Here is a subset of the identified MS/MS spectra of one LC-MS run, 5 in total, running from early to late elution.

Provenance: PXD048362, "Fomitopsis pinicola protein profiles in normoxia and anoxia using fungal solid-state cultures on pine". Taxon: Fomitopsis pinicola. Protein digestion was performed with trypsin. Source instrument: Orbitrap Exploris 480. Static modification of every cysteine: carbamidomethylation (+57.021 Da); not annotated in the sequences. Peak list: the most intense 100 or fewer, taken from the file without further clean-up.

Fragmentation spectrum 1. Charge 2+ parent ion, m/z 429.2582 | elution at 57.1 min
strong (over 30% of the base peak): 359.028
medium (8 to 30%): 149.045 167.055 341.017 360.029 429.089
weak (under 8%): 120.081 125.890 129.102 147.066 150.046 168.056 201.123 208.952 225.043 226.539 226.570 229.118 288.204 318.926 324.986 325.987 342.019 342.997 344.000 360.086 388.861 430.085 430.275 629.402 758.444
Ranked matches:
  VELIDLR	90%
Molecular formula: C38H68N10O12 | Precursor neutral mass: 856.502 Da
Ion assignments: a2 at 201.123, b2 at 229.118, y2 at 288.204, y5 at 629.402, y6 at 758.444

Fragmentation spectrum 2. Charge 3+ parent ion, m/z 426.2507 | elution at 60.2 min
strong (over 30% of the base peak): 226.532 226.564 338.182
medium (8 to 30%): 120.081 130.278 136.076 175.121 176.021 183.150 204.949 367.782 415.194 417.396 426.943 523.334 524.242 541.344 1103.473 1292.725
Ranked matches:
  RGILTVIADYR	90%
Molecular formula: C57H97N17O16 | Precursor neutral mass: 1275.730 Da
Ion assignments: immonium Y at 136.076, y1 at 175.121, y2 at 338.182, b5-H2O at 523.334, y4 at 524.242, b5 at 541.344

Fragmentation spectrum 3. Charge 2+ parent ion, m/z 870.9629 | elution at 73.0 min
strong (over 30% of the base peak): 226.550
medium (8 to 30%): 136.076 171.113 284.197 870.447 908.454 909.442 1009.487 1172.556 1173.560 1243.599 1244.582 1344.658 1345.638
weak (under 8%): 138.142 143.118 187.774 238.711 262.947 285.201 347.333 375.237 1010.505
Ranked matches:
  GILITAYTPTGYDTVR	99%
Molecular formula: C79H125N19O25 | Precursor neutral mass: 1739.911 Da
Ion assignments: immonium Y at 136.076, a2 at 143.118, b2 at 171.113, b3 at 284.197, b3 13C at 285.201, y3 at 375.237, y8 at 908.454, y9 at 1009.487, y10 at 1172.556, y10 13C at 1173.560, y11 at 1243.599, y12 at 1344.658

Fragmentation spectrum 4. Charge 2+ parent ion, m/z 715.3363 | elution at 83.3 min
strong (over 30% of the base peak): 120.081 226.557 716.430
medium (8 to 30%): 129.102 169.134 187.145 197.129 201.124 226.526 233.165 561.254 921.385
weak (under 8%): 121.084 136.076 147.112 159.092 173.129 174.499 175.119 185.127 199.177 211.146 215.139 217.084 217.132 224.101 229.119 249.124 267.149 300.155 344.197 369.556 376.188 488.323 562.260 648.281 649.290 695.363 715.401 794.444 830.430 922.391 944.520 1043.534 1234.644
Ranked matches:
  ITFFSWSPDDSK	90%
Molecular formula: C67H92N14O21 | Precursor neutral mass: 1428.658 Da
Ion assignments: immonium F at 120.081, immonium F 13C at 121.084, y1-H2O at 129.102, y1 at 147.112, immonium W at 159.092, a2 at 187.145, b2-H2O at 197.129, b2 at 215.139, b3-H2O at 344.197, y5 at 561.254, y5 13C at 562.260, y6 at 648.281, y6 13C at 649.290, y8 at 921.385, y8 13C at 922.391

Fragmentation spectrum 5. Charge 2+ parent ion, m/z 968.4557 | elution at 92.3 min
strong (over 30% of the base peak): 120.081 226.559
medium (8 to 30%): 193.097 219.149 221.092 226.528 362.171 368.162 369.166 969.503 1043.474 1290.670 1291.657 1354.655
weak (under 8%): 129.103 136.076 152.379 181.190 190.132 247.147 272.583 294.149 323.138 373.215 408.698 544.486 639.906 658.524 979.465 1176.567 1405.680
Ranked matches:
  GYFVDPTIFTDVTADM[Oxidation]K	90%
Molecular formula: C88H130N18O29S | Precursor neutral mass: 1934.897 Da
Ion assignments: immonium F at 120.081, y1-H2O at 129.103, immonium Y at 136.076, a2 at 193.097, b2 at 221.092, y2 at 294.149, int. FVD at 362.171, b3 at 368.162, b3 13C at 369.166, y9 at 1043.474, y12 at 1354.655, y13-CH4SO at 1405.680